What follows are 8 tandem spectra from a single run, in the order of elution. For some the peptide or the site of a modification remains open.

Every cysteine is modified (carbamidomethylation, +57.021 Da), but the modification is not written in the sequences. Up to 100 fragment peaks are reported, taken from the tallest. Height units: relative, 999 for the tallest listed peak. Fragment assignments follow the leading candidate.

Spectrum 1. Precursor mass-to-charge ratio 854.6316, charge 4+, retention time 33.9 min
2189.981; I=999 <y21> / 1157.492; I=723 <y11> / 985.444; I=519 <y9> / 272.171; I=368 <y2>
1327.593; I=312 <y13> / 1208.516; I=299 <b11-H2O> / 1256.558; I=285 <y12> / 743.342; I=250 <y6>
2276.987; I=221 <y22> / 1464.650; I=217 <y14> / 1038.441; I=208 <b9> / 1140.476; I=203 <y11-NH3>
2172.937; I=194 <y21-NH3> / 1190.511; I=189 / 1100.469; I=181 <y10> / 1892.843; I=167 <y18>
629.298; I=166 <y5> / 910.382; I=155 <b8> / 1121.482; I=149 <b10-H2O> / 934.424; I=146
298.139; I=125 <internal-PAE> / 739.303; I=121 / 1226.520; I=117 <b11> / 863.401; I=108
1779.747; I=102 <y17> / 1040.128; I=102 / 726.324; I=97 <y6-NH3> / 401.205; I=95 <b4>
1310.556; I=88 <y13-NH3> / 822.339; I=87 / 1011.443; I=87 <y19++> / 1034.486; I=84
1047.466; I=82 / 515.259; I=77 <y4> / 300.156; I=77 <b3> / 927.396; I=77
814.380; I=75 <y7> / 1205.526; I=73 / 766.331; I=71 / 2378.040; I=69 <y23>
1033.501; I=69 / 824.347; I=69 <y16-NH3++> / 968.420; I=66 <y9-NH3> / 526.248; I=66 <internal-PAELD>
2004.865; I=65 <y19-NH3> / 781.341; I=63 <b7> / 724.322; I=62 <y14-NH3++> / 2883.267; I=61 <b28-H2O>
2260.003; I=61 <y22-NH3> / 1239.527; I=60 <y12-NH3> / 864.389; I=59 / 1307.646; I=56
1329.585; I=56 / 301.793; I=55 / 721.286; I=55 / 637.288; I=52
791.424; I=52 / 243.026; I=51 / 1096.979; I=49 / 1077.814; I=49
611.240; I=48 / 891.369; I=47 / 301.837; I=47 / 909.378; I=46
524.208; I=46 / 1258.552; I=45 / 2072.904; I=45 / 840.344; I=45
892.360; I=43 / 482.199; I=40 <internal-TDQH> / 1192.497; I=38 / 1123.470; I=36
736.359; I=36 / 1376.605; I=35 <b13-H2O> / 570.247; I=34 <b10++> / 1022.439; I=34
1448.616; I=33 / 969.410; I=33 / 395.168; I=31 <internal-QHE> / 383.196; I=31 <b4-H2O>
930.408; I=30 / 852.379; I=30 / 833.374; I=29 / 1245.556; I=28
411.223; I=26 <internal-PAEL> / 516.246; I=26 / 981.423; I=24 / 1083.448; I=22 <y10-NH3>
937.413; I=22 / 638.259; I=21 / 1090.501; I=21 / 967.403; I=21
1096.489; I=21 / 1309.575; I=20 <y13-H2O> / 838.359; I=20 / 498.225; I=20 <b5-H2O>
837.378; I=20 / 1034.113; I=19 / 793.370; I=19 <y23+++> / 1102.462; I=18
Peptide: ADITDQHEQTSPAELDEAHAVGN[+0.9840]GNANNNEPR, 0.99

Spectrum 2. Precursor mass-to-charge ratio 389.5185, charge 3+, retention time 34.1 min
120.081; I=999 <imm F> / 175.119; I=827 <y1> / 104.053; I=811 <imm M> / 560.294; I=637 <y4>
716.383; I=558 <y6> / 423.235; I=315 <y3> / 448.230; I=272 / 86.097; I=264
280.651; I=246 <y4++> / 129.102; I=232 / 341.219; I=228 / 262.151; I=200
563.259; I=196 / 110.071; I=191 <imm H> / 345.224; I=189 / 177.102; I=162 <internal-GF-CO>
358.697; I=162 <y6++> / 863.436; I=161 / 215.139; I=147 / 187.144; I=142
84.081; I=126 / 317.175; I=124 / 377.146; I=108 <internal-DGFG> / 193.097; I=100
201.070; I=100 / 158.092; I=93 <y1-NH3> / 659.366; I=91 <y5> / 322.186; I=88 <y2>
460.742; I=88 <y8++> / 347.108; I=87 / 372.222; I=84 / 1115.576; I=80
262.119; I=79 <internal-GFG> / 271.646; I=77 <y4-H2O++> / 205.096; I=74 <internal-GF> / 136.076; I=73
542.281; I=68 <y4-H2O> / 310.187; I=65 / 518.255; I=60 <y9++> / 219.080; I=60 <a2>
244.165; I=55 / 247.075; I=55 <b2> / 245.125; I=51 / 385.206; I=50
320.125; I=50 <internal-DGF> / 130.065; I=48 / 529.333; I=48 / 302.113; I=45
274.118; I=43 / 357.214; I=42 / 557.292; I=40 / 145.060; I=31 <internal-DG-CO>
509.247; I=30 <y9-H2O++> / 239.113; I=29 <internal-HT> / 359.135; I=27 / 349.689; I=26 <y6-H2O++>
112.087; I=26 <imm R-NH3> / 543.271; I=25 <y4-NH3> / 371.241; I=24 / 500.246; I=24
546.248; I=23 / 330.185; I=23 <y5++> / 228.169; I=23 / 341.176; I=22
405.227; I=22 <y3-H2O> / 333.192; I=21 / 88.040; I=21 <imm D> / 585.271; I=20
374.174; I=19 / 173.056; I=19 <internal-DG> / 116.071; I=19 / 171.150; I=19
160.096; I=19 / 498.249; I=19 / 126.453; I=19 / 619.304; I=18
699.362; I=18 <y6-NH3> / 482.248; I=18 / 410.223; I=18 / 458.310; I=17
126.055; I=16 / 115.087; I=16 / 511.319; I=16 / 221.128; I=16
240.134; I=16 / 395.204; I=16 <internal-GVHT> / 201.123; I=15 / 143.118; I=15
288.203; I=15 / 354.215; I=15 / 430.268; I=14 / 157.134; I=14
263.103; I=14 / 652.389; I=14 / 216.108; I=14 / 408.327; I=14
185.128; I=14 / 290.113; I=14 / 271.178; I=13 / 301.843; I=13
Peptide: MDGFGVHTFR, 0.99

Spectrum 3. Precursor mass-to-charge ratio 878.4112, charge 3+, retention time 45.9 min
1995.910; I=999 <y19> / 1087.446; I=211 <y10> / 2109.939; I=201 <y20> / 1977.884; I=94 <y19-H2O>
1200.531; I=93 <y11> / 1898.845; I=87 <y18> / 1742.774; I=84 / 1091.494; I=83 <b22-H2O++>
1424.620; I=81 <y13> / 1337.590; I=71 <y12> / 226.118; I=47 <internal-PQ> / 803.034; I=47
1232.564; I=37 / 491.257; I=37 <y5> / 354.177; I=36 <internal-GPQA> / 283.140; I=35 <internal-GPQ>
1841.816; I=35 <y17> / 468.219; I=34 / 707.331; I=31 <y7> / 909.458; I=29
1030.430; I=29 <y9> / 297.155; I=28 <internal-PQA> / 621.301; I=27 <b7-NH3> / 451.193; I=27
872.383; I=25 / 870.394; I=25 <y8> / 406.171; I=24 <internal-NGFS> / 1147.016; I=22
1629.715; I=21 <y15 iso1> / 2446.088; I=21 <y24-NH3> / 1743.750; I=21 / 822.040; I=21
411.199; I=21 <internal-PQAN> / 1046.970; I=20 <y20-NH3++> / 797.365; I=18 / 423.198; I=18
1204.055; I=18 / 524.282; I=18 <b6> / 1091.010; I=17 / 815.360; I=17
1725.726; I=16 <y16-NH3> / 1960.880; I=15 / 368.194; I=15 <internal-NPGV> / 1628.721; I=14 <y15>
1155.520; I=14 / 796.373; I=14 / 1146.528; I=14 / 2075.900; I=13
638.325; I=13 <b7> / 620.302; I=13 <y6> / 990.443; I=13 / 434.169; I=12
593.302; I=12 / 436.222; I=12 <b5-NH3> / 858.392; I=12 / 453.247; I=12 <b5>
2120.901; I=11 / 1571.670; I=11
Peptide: AVGPQANPGVNGFSHLGCYSEGTTGR, 0.99

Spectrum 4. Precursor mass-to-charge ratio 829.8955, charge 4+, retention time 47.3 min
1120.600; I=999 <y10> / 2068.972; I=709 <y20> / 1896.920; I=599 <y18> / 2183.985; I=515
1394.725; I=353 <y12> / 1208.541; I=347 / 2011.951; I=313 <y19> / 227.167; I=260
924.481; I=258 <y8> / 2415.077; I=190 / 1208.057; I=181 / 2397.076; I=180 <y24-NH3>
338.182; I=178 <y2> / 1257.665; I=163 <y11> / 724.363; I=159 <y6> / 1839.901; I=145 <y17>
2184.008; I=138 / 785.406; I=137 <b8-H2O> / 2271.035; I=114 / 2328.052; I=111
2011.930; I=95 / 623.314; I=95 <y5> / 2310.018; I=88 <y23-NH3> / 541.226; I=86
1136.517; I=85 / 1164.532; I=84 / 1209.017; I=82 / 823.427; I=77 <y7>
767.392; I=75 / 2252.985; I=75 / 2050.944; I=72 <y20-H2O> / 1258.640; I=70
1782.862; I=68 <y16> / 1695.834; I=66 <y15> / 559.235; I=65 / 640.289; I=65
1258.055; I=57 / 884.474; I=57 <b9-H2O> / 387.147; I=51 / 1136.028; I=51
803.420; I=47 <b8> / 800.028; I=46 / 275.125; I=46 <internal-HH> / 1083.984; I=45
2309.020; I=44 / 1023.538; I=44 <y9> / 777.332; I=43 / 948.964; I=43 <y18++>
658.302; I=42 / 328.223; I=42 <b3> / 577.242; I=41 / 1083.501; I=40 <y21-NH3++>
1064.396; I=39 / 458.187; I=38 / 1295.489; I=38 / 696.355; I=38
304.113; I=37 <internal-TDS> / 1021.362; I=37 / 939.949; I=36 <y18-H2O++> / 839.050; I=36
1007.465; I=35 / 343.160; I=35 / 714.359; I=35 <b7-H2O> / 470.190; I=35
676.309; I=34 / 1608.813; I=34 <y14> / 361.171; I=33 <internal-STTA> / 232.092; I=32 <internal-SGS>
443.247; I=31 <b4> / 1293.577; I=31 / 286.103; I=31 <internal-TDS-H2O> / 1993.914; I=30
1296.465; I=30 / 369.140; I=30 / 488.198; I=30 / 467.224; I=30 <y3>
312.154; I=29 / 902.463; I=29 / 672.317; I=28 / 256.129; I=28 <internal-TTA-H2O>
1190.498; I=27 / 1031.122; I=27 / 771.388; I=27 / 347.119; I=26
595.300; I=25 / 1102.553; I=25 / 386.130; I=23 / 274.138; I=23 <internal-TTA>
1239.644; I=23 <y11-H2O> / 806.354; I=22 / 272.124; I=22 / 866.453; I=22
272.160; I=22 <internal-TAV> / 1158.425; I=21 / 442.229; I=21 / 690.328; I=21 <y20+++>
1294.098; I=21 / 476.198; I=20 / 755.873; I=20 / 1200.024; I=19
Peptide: LLTDSTTAVSGSNGN[+0.9840]GGSSVDHHPVTVTGVEYR picked at isotope +1, 0.65 / LLTDSTTAVSGSN[+0.9840]GNGGSSVDHHPVTVTGVEYR picked at isotope +1, 0.20

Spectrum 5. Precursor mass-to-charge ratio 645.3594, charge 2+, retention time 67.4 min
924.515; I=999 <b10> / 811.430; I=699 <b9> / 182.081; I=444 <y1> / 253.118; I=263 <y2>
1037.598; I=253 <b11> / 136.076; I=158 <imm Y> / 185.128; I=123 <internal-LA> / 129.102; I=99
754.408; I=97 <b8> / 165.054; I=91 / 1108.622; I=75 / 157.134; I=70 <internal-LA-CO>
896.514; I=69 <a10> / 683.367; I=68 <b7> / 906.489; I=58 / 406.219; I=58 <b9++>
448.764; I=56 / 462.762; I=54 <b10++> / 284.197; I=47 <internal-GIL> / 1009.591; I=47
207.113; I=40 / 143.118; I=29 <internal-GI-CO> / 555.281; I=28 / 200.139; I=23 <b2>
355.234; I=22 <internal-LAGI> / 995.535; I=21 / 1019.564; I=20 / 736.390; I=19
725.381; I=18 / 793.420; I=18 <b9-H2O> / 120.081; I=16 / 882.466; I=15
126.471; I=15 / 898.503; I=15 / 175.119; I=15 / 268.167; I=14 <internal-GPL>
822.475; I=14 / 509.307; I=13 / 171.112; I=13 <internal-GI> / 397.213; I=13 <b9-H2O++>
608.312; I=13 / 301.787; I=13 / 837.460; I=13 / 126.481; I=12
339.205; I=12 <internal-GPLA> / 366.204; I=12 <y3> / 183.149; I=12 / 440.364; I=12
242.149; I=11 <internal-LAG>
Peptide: KASEGPLAGILAY, 0.99

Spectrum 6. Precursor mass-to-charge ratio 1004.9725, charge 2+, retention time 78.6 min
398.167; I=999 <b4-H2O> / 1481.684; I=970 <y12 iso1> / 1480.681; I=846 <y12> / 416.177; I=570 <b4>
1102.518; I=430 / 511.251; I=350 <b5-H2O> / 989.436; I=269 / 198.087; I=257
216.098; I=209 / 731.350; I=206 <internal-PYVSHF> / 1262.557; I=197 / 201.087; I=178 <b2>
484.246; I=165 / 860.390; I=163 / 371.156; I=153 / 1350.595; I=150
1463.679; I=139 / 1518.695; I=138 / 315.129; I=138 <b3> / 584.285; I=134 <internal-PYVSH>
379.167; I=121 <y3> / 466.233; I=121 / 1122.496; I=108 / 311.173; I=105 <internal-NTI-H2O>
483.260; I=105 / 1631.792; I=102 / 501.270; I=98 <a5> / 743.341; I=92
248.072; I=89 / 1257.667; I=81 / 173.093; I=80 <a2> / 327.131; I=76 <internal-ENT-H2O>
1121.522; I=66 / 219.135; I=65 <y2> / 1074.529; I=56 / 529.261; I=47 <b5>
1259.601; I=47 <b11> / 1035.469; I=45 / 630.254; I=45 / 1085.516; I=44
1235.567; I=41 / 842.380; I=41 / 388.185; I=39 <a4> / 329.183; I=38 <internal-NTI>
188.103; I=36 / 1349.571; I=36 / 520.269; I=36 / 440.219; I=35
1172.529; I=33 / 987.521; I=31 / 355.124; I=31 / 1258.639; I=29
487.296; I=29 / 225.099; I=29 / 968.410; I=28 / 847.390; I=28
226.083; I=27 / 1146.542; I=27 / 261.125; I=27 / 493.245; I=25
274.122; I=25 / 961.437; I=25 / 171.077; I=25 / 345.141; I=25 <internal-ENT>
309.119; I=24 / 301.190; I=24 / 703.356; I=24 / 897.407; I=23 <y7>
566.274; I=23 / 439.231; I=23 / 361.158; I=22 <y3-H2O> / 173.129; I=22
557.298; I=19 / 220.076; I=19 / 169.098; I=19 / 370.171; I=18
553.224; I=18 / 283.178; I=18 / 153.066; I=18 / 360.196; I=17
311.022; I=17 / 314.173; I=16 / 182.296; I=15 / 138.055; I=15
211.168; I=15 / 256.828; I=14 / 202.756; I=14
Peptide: AENTIPYVSHFEELCSL, 0.99

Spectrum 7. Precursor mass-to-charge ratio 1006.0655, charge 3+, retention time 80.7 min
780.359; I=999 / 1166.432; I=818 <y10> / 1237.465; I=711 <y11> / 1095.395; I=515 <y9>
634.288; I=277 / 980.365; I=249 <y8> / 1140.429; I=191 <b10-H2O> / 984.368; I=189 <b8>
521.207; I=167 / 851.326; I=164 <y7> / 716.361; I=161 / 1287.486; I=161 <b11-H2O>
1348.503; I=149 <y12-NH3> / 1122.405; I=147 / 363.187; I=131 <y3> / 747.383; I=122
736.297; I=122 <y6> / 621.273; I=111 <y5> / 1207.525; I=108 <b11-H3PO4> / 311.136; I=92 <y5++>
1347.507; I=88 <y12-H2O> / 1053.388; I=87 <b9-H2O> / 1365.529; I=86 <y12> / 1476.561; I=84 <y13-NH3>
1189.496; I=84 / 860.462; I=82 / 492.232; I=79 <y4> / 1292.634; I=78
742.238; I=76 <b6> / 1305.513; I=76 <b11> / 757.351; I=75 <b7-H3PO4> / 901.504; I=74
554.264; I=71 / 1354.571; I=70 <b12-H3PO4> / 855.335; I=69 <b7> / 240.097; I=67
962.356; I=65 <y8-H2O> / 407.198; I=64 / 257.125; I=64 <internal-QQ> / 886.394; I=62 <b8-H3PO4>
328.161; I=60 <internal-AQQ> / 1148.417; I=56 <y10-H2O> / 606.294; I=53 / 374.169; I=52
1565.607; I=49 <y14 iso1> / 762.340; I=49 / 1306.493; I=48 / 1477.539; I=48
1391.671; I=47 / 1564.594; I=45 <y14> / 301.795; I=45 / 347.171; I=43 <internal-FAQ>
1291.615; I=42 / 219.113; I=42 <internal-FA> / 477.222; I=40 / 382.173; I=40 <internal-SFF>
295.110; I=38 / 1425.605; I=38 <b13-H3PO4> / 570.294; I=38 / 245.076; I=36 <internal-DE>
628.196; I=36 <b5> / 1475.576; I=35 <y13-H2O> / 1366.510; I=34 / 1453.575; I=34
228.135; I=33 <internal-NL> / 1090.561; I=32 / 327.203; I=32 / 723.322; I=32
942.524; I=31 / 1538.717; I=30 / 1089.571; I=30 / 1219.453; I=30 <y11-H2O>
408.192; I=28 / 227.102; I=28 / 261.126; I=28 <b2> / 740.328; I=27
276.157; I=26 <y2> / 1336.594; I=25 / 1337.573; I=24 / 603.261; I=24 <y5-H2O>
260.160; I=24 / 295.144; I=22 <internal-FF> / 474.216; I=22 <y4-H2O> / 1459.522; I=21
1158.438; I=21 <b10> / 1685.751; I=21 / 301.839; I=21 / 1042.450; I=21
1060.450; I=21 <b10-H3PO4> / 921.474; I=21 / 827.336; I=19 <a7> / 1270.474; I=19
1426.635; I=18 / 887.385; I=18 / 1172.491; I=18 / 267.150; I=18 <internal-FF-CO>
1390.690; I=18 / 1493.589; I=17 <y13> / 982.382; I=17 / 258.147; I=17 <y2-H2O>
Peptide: YPS[+79.9663]AENLESSFFAQQAADEDDEESEK, 0.95

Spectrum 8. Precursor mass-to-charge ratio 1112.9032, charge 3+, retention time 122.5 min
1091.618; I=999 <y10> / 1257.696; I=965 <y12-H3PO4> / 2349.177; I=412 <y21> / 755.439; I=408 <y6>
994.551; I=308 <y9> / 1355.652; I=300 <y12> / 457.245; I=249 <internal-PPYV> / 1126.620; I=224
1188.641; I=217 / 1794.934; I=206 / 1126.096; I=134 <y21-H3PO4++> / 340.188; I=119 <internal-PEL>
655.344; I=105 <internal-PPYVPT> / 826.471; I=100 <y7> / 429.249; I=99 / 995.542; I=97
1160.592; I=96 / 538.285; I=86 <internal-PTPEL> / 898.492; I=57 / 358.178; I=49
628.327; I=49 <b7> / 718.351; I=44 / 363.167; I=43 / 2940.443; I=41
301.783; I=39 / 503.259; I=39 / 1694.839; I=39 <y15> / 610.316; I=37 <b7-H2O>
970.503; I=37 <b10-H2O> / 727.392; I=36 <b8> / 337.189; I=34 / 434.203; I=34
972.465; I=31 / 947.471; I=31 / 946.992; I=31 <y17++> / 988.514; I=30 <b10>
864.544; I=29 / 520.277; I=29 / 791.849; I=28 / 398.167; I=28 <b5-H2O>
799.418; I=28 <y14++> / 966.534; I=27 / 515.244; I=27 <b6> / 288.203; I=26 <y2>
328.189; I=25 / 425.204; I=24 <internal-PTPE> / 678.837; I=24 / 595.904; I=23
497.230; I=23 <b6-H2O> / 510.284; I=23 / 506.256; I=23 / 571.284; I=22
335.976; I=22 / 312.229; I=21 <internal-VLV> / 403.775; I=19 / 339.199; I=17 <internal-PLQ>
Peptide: GGSVDVLVFNPPYVPTPELPS[+79.9663]PPAAPLQELR, 0.85

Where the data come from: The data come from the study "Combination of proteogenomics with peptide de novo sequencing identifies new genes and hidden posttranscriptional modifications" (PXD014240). Species sampled: Sordaria macrospora. Digestion: trypsin.